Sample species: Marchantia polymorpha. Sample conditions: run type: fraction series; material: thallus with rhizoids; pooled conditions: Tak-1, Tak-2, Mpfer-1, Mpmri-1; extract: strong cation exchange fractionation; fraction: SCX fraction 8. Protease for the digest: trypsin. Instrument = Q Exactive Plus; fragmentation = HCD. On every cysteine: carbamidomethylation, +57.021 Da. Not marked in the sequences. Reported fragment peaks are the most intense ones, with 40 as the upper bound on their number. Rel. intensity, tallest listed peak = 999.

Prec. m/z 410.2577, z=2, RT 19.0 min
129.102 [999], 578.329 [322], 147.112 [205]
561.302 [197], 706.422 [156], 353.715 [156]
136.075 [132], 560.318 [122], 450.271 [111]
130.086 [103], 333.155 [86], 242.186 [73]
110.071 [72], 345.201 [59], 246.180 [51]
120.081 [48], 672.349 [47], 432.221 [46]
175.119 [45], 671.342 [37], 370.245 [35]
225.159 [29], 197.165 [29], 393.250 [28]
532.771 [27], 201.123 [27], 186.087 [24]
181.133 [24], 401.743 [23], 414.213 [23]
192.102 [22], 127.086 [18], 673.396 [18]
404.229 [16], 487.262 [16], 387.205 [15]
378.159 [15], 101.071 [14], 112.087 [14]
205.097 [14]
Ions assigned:
m/z 147.112: y1 +K
m/z 246.180: y2 +V
m/z 393.250: y3 +F
m/z 450.271: y4 +G
m/z 578.329: y5 +Q
m/z 706.422: y6 +K
m/z 353.715: y6++
m/z 242.186: b2 +LK
m/z 370.245: b3 +Q
m/z 673.396: b6 +GFV
m/z 129.102: y1-H2O
m/z 130.086: y1-NH3
m/z 561.302: y5-NH3
m/z 345.201: y6-NH3++
m/z 225.159: b2-NH3
m/z 401.743: p-NH3++
m/z 186.087: QG internal
m/z 205.097: GF internal
m/z 333.155: QGF internal
m/z 432.221: QGFV internal
m/z 101.071: immonium Q
m/z 120.081: immonium F
Ranking:
1. LKQGFVK (99%)
Chemical formula: C39H66N10O9
Calculated mass: 818.5014 Da
Error: -0.7 ppm
Matched intensity: 80%
Backbone bonds with an ion: 6 of 6
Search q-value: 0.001
From protein: carbonic anhydrase (AXG93_1865s1160, A0A176WG83)
Residues whose order the peaks leave open: none